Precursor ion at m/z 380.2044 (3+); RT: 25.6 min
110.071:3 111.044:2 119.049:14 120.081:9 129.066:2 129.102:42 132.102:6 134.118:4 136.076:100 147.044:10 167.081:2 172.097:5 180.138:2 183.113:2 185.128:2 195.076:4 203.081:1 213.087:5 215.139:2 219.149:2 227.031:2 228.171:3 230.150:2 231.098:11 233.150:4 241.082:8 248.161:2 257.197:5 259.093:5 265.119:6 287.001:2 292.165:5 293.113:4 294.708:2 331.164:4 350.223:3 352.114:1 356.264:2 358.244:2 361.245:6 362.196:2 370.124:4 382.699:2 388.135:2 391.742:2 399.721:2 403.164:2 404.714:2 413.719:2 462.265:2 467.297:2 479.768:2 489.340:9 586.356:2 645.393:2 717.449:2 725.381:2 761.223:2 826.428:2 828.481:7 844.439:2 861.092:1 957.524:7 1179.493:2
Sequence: YEEEVKKTL
Match probability: 99%
Monoisotopic mass: 1137.5918 Da
Error: -0.3 ppm
Source protein: Ethylmalonyl-CoA decarboxylase (ECHDC1, Q9NTX5)
Residues: 39-47
Organism: Homo sapiens
Order not fixed by the main ion series: Y1-E2
Interpreted peaks:
- 132.102: y1+
- 136.076: imm. Y
- 215.139: y2-H2O+
- 228.171: int VK
- 230.150: int KT
- 231.098: int EE-CO
- 233.150: y2+
- 241.082: int EE-H2O
- 257.197: int KK
- 259.093: int EE
- 265.119: a2+
- 293.113: b2+
- 294.708: y5++
- 350.223: y6-H2O++
- 356.264: int VKK
- 358.244: int KKT
- 361.245: y3+
- 370.124: int EEE-H2O
- 388.135: int EEE
- 489.340: y4+
- 717.449: y6+
- 828.481: y7-H2O+
- 957.524: y8-H2O+

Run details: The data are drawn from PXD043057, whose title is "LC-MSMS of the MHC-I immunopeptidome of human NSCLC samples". The sample was obtained from Homo sapiens. Experimental condition: material: lung tumor tissue; clinical group: non-small cell lung carcinoma; extract: MHC class I immunoprecipitation (W6/32), eluted peptides. No protease was added before measurement. Instrument: orbitrap.